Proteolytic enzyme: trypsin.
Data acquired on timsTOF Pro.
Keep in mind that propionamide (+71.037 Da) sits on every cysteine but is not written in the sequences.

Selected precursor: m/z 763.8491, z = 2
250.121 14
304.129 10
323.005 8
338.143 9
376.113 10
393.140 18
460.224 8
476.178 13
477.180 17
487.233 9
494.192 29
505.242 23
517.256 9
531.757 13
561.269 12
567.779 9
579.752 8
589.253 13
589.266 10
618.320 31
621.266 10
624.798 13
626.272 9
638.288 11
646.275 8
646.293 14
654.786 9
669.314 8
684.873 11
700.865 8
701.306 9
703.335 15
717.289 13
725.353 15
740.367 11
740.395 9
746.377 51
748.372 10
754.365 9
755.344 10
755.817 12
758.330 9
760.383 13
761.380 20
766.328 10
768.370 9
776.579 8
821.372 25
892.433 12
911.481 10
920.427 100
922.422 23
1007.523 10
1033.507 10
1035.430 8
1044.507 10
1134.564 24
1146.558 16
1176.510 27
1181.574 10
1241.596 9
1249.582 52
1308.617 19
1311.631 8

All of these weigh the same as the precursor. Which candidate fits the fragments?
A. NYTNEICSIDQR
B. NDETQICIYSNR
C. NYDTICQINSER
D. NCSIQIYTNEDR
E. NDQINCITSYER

It is C, NYDTICQINSER. b and y ions matched: 2 for A, 1 for B, 11 for C, 0 for D and 0 for E.

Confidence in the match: 99%
Fragment ions: 505.242 [y4] | 618.320 [y5] | 746.377 [y6] | 920.427 [y7] | 1033.507 [y8] | 517.256 [y8++] | 1134.564 [y9] | 567.779 [y9++] | 1249.582 [y10] | 393.140 [b3] | 494.192 [b4] | 487.233 [y4-H2O] | 376.113 [b3-NH3] | 476.178 [b4-H2O] | 589.266 [b5-H2O] | 250.121 [a2] | 755.344 [precursor-NH3++]